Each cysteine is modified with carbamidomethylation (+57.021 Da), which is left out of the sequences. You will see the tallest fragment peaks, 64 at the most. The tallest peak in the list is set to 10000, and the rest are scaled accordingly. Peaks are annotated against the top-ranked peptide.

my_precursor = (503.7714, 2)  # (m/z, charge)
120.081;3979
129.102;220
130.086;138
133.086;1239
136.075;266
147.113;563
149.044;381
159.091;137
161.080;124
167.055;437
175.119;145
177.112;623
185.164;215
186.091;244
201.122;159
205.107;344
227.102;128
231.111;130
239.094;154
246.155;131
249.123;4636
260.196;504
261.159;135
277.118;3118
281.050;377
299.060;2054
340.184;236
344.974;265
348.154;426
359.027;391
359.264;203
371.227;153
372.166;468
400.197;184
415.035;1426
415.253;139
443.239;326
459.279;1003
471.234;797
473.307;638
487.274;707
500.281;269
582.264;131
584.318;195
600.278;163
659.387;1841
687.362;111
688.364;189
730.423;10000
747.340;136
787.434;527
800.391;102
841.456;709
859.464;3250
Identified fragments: y(1) +K = 147.113, y(2) +I = 260.196, y(3) +V = 359.264, y(4) +N = 473.307, y(5) +W = 659.387, y(6) +A = 730.423, y(7) +E = 859.464, b(2) +FE = 277.118, b(3) +A = 348.154, b(6) +WNV = 747.340, y(1)-18 = 129.102, y(1)-17 = 130.086, y(7)-18 = 841.456, a(2) = 249.123, internal AWN = 372.166, internal WNV = 400.197, internal AWNV = 471.234, imm(F) = 120.081, imm(W) = 159.091
First choice: FEAWNVIK
Certainty: confident
Modifications: none
Monoisotopic mass: 1005.5284 Da
Share of listed intensity explained: 70%
Cleavages seen: 7 of 7
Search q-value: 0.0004
Protein match: Pro-interleukin-16 (Il16, O54824)

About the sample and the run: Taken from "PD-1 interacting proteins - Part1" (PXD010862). In terms of species, the sample is from Mus musculus. Experimental condition: material: CD4+ effector T cells; extract: Strep-Tactin affinity purification of PD-1 complexes. The protein sample was treated with trypsin for digestion. Instrument used: Orbitrap Fusion Lumos. Charge deconvolution was applied to those fragments whose charge was readable.